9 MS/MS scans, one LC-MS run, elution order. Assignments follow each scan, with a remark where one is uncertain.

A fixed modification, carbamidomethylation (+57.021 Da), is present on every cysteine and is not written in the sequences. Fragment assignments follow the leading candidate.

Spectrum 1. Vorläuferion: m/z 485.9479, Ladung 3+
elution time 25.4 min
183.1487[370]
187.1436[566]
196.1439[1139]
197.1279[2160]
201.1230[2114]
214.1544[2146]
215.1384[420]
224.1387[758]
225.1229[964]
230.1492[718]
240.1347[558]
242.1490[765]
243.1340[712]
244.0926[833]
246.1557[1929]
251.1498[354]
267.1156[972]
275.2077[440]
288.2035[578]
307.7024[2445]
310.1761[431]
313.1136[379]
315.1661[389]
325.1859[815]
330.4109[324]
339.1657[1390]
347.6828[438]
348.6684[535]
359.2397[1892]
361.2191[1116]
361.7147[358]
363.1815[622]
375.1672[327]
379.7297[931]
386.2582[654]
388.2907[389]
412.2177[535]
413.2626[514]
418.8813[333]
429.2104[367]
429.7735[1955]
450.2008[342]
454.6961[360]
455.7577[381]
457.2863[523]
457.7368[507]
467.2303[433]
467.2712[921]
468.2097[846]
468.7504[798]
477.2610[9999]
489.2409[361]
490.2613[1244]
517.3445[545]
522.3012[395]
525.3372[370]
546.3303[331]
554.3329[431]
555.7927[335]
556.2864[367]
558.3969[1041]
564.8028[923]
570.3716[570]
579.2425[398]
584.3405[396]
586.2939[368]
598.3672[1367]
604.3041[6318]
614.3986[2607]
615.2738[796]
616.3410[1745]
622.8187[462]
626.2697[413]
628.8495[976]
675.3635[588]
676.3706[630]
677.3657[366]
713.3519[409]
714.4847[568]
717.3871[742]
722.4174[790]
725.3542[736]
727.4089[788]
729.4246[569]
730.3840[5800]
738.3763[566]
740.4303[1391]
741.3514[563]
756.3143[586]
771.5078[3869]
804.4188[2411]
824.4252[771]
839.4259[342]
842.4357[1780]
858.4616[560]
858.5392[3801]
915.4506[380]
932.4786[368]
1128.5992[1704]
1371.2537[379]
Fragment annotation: y4 = 517.3445, y5 = 614.3986, y5^2+ = 307.7024, y6 = 729.4246, y7 = 858.4616, b6 = 598.3672, b7 = 727.4089, b8 = 842.4357, b5-18 = 467.2712, b8-18 = 824.4252, a6 = 570.3716
Potential peptides: {"RVAGTLEDPTLRK": "moderate, 65%", "anything else": "very weak, 35%"}
Observed mass: 1454.822 Da

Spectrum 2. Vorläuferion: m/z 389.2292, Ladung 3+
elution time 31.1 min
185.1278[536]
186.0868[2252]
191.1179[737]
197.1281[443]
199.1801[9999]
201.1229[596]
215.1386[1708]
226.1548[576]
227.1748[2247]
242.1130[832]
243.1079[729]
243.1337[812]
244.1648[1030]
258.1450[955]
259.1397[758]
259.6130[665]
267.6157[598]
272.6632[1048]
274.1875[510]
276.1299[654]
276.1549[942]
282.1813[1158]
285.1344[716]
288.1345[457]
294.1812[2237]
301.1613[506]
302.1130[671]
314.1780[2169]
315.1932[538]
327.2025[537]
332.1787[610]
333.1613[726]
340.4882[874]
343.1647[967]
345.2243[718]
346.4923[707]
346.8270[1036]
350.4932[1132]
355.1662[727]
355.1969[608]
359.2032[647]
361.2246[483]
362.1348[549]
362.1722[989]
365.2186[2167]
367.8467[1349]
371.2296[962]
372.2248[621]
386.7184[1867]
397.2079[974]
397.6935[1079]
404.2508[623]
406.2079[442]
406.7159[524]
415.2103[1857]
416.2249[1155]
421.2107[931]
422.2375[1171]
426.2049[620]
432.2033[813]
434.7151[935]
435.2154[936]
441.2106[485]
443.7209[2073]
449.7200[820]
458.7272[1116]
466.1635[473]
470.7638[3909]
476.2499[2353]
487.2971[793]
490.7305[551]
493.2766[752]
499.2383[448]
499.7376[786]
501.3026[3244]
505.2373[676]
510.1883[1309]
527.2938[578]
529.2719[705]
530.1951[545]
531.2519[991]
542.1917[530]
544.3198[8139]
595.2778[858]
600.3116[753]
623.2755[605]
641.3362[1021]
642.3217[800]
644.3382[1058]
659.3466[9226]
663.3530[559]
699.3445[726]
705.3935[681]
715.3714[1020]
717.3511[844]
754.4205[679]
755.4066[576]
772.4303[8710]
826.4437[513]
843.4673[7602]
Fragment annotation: no ion series assigned
Potential peptides: none found
Observed mass: 1164.666 Da

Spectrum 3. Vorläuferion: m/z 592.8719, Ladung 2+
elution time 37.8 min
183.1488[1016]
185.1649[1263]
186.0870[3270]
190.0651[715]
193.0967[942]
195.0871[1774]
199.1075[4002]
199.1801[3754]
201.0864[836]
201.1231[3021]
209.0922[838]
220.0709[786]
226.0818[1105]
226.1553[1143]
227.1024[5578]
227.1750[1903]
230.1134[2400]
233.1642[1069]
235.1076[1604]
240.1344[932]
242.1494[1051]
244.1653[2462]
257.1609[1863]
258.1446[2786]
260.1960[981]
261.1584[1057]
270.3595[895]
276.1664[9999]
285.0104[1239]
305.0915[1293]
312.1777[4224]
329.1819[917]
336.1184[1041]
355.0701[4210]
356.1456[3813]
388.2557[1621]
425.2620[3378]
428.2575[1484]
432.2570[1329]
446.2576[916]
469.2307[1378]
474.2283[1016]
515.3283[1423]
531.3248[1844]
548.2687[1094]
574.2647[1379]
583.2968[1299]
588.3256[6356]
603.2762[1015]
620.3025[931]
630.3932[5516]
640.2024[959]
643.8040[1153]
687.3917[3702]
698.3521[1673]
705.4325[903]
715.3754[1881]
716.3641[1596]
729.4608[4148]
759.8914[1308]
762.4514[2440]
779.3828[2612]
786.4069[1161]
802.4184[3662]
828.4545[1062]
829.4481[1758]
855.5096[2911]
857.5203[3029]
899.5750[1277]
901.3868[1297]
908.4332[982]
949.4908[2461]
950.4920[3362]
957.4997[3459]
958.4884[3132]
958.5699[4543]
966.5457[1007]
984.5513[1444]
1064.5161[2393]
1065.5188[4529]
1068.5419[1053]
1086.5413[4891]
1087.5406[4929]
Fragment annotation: y2 = 276.1664, y4 = 432.2570, y5 = 531.3248, y6 = 630.3932, y7 = 729.4608, y8 = 857.5203, y9 = 958.5699, b2 = 227.1750, y5-18^2+ = 257.1609, a2 = 199.1801, internal-VGT-18 = 240.1344, internal-VGT = 258.1446, internal-TQV = 329.1819
Potential peptides: {"LITQVVVVGTR": "very strong, 98%"}
Precursor error: +0.3 ppm | Bond coverage: 7 of 10 | Observed mass: 1183.729 Da | Order not fixed by the main ion series: V8-G9, T10-R11
Probable second peptide in the scan: NACGSGYDFDVYIHR (3+, m/z 591.93): b2 = 186.0870, y2 = 312.1777, y3 = 425.2620, y4 = 588.3256, y5 = 687.3917, y6 = 802.4184, y7 = 949.4908, y8 = 1064.5161

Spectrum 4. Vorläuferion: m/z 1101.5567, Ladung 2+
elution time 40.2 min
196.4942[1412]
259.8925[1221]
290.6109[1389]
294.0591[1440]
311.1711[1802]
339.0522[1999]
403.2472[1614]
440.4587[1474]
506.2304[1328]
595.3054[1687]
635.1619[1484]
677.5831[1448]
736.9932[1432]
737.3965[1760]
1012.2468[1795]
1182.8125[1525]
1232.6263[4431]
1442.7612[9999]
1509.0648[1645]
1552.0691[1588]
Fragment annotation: y5 = 595.3054, y11 = 1232.6263, y13 = 1442.7612
Potential peptides: {"GNASTESLPLPNGQQIVGYEK": "weak, 60%", "anything else": "weak, 40%"}
Observed mass: 2201.099 Da

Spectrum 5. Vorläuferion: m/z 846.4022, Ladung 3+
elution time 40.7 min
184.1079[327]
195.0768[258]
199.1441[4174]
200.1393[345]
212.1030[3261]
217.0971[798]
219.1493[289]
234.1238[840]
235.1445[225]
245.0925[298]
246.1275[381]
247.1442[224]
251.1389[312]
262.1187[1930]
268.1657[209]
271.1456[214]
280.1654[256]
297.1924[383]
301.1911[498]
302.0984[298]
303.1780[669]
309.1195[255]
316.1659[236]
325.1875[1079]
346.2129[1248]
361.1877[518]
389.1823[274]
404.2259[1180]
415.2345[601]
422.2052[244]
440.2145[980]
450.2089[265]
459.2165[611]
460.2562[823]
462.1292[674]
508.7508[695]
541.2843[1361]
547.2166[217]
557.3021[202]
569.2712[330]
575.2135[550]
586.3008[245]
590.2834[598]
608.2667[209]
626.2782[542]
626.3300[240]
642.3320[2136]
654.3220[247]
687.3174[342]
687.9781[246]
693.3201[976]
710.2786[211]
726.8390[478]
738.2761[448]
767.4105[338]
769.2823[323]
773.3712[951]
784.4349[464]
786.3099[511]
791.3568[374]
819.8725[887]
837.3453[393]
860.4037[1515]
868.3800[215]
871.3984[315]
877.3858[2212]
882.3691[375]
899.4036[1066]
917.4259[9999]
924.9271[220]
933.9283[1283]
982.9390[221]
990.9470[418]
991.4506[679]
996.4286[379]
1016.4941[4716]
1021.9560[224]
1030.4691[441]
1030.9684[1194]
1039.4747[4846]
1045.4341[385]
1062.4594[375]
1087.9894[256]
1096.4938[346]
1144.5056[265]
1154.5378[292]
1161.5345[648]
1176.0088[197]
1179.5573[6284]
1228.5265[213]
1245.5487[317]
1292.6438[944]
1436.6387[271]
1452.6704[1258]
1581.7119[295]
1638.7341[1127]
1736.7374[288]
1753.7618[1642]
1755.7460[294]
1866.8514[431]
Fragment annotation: y3 = 303.1780, y4 = 404.2259, y5 = 541.2843, y5^2+ = 271.1456, y6 = 642.3320, y7 = 773.3712, y8 = 860.4037, y9 = 917.4259, y9^2+ = 459.2165, y10 = 1016.4941, y10^2+ = 508.7508, y11 = 1179.5573, y11^2+ = 590.2834, y12 = 1292.6438, y13 = 1452.6704, y13^2+ = 726.8390, y14 = 1581.7119, y14^2+ = 791.3568, y15 = 1638.7341, y15^2+ = 819.8725, b2 = 199.1441, b3 = 346.2129, b4 = 460.2562, b7 = 784.4349, y9-18^2+ = 450.2089, y16-17^2+ = 868.3800, y17-17^2+ = 924.9271, y19-17^2+ = 1030.4691, b6-17 = 654.3220, b7-17 = 767.4105, internal-NP-28 = 184.1079, internal-NP = 212.1030, internal-VF-28 = 219.1493, internal-FN-28 = 234.1238, internal-VF = 247.1442, internal-FN = 262.1187, internal-PNL = 325.1875, internal-VFN = 361.1877, y19-17^2+ isotope = 1030.9684
Potential peptides: {"VVFNPNLNGECIYVGSMTHTGAR isolated at M+1": "strong, 90%"}
Bond coverage: 17 of 22 | Observed mass: 2536.185 Da (M+1 peak) | Order not fixed by the main ion series: P5-L7, G21-R23

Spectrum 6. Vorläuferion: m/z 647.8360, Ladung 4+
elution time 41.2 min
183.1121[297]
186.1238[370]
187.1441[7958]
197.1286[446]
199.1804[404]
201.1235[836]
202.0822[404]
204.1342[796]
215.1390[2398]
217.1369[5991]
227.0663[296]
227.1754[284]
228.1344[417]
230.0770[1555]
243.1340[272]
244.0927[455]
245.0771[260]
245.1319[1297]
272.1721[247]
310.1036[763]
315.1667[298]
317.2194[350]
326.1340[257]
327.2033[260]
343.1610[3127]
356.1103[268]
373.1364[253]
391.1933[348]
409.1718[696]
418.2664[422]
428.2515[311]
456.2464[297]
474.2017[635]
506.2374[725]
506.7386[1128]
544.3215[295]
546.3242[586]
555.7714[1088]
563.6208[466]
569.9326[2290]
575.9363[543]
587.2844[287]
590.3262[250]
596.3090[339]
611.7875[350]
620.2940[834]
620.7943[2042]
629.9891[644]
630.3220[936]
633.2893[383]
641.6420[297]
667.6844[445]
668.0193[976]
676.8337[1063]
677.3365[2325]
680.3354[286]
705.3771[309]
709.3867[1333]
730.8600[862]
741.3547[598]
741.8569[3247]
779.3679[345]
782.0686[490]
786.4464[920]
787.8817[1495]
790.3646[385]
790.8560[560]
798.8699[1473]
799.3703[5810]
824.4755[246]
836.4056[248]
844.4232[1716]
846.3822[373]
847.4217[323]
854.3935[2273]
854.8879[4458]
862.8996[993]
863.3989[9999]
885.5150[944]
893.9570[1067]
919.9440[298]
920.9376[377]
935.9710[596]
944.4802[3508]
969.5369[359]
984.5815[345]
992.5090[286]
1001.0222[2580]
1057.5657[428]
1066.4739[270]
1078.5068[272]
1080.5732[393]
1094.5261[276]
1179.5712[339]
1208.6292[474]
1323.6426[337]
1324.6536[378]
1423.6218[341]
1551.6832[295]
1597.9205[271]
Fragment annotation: no ion series assigned
Potential peptides: none found
Observed mass: 2587.315 Da
Seems to contain ions of: MLNDIITVINHDGANEKYGATIGK (4+, m/z 647.59): y2 = 204.1342, b2 = 245.1319, y3 = 317.2194, y4 = 418.2664, b4 = 474.2017, y6 = 546.3242, b5 = 587.2844, y7 = 709.3867, y10 = 1080.5732, y12 = 1208.6292

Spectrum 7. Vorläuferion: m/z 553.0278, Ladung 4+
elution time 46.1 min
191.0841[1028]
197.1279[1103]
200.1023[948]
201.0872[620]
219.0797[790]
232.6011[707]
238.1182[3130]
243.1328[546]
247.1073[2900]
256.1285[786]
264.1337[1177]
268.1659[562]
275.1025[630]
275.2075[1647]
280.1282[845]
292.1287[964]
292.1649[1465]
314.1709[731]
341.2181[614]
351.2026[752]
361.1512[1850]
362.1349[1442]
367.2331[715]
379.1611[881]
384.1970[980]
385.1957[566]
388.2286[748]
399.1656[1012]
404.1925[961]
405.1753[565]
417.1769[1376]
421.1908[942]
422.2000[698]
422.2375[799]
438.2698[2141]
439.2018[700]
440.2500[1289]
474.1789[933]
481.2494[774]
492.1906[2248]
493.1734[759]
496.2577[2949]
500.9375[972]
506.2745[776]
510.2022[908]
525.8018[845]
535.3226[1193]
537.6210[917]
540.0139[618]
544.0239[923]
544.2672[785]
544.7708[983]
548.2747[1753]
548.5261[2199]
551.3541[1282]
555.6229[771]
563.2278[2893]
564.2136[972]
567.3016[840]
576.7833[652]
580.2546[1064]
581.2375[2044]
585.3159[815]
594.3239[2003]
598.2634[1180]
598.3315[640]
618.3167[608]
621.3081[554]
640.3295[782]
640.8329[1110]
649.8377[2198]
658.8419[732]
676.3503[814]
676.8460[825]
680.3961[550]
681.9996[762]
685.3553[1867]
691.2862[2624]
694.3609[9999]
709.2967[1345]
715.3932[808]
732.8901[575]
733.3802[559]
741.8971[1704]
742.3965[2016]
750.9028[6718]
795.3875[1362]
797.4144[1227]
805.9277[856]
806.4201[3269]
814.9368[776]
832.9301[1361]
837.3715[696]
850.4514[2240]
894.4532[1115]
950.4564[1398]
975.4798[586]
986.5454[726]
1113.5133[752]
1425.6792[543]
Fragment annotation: no ion series assigned
Potential peptides: no peptide assigned
Observed mass: 2208.082 Da

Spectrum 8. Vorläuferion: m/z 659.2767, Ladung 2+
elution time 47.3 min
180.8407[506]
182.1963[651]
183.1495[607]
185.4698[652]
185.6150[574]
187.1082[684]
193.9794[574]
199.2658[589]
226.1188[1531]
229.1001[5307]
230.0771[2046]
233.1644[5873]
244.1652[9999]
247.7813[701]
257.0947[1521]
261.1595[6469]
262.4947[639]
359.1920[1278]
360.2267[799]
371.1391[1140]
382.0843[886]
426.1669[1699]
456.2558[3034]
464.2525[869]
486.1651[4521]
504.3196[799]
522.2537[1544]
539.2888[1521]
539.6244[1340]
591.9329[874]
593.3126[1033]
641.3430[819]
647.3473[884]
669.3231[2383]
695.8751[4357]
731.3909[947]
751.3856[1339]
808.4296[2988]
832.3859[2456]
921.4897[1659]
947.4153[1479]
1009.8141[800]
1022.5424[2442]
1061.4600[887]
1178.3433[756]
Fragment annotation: no ion series assigned
Potential peptides: no peptide assigned
Observed mass: 1316.539 Da
Seems to contain ions of: FLVPGAPTGLTGLGTHPSPR (3+, m/z 659.03): b2 = 261.1595, b3 = 360.2267, y4 = 456.2558, y5 = 593.3126, y7 = 751.3856, y9 = 921.4897, y10 = 1022.5424

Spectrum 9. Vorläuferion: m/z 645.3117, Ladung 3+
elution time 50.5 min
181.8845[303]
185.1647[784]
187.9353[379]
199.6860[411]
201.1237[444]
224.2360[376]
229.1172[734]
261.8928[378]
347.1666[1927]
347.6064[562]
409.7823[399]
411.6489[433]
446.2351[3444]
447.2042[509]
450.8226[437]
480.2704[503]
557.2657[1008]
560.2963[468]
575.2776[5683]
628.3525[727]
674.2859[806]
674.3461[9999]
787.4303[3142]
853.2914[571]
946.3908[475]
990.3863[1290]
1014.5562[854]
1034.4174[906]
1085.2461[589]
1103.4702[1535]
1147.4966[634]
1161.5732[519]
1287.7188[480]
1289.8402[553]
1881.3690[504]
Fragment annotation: no ion series assigned
Potential peptides: unidentified
Observed mass: 1932.913 Da

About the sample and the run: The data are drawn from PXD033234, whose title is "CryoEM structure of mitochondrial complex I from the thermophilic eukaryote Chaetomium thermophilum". The sample was prepared from Thermochaetoides thermophila. Sample conditions: material: purified mitochondrial complex I. The proteins had been digested by trypsin. The instrument was Orbitrap Fusion Lumos, and the fragmentation method was HCD.